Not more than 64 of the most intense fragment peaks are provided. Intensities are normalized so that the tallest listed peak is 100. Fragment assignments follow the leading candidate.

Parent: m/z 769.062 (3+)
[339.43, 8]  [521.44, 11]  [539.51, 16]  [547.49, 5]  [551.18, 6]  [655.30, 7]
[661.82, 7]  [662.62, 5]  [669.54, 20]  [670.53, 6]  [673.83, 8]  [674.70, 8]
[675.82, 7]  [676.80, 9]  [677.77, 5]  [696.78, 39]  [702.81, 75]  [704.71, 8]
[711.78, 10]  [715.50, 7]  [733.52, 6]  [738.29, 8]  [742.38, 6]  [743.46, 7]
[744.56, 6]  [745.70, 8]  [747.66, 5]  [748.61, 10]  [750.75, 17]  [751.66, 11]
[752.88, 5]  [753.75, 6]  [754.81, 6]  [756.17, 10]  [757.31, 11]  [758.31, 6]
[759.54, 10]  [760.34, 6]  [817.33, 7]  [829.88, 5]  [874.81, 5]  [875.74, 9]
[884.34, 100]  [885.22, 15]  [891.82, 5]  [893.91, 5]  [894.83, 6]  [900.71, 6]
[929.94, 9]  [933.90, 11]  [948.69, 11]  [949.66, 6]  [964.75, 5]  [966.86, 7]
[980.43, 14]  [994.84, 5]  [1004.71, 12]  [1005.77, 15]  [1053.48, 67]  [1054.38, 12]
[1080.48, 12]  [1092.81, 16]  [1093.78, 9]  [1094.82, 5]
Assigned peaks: 521.44 [b6-H2O]; 539.51 [b6]; 551.18 [b11²⁺]; 745.70 [y7-H2O]; 750.75 [y14²⁺]; 884.34 [y17²⁺]; 891.82 [y8]; 929.94 [b19²⁺]; 933.90 [y18²⁺]; 948.69 [y9]; 949.66 [y9+i]; 1004.71 [y20²⁺]; 1005.77 [y10]; 1053.48 [y21²⁺]; 1080.48 [b22²⁺]; 1092.81 [y11]; 1093.78 [y11+i]
Assignment: TVPAAVPGIM(ox)FLSGGQSEVEATK
ID confidence: 99%
Modifications: oxidation on M10
Theoretical neutral mass: 2304.1671 Da
Share of listed intensity explained: 42%
Bond coverage: 12 of 22
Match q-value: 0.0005
Measured neutral mass: 2304.164 Da
Residues whose order the peaks leave open: T1-V2, P7-I9, M10-F11, Q16-V19, E20-T22

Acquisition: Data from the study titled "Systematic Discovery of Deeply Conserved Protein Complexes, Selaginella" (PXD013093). Origin (species): Selaginella moellendorffii. Sample details: run type: fraction series; material: green tissue; extract: native protein extract, size exclusion chromatography; fraction: SEC fraction 23. Proteins were digested with trypsin. Mass spectrometer: Orbitrap Fusion Lumos. Fragment m/z values are accurate only to about 0.5.